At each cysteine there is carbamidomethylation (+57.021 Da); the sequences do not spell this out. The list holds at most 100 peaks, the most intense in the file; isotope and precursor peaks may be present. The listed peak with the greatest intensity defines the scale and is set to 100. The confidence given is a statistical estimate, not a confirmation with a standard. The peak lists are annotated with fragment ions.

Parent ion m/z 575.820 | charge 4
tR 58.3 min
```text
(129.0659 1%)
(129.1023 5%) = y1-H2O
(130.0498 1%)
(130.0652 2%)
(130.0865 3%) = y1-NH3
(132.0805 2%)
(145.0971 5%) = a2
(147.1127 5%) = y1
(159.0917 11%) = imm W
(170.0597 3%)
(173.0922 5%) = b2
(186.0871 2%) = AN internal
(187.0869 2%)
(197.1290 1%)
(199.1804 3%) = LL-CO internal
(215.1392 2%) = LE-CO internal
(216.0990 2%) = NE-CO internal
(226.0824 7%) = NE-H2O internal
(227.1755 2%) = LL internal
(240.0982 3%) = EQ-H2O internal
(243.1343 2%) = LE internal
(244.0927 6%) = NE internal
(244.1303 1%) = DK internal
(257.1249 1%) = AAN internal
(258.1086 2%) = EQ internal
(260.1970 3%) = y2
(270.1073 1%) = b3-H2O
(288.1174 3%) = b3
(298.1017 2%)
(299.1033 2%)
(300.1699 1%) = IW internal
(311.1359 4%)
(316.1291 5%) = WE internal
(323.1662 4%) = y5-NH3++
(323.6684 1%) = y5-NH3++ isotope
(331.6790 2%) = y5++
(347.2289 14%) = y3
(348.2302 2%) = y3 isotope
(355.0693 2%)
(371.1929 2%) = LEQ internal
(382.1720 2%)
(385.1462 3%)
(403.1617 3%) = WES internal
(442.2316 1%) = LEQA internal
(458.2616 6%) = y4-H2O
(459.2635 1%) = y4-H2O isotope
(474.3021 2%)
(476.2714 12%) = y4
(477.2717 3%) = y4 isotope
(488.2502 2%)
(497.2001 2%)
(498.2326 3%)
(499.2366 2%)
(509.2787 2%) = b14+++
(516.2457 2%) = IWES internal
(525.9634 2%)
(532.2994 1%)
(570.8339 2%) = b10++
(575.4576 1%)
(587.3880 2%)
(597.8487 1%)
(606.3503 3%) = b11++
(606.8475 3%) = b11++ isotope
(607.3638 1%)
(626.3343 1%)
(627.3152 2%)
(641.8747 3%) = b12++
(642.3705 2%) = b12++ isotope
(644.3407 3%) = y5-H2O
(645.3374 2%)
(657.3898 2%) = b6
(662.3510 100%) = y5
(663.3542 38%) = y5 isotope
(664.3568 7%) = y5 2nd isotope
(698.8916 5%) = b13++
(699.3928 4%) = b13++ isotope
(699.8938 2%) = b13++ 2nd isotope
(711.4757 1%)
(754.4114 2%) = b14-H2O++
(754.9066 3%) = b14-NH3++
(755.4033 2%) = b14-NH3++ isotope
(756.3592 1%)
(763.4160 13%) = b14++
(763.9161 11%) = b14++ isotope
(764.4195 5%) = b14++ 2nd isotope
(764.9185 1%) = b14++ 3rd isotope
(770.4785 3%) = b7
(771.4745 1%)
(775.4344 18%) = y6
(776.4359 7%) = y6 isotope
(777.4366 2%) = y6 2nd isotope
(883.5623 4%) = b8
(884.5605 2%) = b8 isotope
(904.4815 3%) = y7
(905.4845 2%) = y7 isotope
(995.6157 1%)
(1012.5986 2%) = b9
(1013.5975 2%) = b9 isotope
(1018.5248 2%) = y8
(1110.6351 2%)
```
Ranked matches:
  TADKKLLLEQAANEIWESIK: near certain, 99%
Formula: C103H170N26O33
Intensity explained: 88%
Taxon: Homo sapiens
Observed mass: 2299.251 Da
Residues the ladder does not order: T1-A2, K4-L6

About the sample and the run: Taxonomy: Homo sapiens. The peptides result from digestion with trypsin. The fragmentation method was HCD.